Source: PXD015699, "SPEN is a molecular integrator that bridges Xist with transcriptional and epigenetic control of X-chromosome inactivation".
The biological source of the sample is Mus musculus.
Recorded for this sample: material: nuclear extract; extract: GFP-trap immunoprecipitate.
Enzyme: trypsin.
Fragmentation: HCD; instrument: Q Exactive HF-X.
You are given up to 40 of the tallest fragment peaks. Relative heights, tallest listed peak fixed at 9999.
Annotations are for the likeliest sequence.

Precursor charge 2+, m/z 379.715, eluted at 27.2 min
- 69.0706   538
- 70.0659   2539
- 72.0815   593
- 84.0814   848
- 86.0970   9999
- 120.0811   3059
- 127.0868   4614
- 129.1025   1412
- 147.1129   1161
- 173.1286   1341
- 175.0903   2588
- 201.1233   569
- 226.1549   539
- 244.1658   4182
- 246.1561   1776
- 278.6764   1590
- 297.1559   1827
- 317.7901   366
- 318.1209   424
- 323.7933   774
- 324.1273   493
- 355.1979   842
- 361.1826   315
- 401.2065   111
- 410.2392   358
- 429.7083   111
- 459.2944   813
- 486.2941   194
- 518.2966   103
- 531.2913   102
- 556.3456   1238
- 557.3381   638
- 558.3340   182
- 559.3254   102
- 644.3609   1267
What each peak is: y1 at 147.11, y2 at 244.17, y4 at 459.29, y5 at 556.35, y5(2+) at 278.68, y1-H2O at 129.10, y2-H2O at 226.15, b7-H2O(2+) at 297.16, PSKP internal at 410.24, imm(P) at 70.07, imm(K-NH3) at 84.08
ID: SGGPSKPK via the M+1 peak (confidence 80%) or KPSMAPK (confidence 15%)
Another sequence also explains some of the peaks.